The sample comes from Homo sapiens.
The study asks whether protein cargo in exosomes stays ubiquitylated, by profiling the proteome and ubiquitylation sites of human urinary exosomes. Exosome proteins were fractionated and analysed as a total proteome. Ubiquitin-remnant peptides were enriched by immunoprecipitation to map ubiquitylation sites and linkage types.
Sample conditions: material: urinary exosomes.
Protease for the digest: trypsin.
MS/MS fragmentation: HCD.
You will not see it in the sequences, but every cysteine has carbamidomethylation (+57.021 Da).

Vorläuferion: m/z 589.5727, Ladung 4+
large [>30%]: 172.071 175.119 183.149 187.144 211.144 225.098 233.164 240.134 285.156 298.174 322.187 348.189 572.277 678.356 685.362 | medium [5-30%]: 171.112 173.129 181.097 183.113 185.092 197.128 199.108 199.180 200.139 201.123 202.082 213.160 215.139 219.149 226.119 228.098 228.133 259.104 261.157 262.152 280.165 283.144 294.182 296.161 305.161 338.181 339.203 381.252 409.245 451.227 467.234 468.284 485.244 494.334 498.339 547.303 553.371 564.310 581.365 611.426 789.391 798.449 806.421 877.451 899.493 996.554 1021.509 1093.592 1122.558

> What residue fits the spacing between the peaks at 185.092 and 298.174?
The distance between the peaks is 113.082, which fits the residue mass of leucine or isoleucine (L/I), 113.084.

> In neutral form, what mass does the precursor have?
In daltons, 2354.262, from (m/z − 1.00728) × 4.

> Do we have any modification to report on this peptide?
No, nothing to report.

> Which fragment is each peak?
261.157: y2 +NK
348.189: y3 +S
485.244: y4 +H
572.277: y5 +S
685.362: y6 +I
798.449: y7 +I
899.493: y8 +T
996.554: y9 +P
1093.592: y10 +P
547.303: y10^2
185.092: b2 +SP
298.174: b3 +L
468.284: b5 +LG
581.365: b6 +I
467.234: y4-H2O
280.165: b3-H2O
553.371: a6
259.104: internal-GSN
296.161: internal-PPT
338.181: internal-ISH
381.252: internal-PLLG
409.245: internal-LPPT
494.334: internal-PLLGI

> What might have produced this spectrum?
{"SPLLGIFYGSNLPPTIISHSNK": "firm, 99%"}
Apparently also in the isolation window: GNLVFLTGSAQNIEFR (3+, m/z 589.31): b2 172.071, y1 175.119, b3 285.156, y2 322.187, y3 451.227, y4 564.310, y5 678.356, y7 877.451, y9 1021.509, y10 1122.558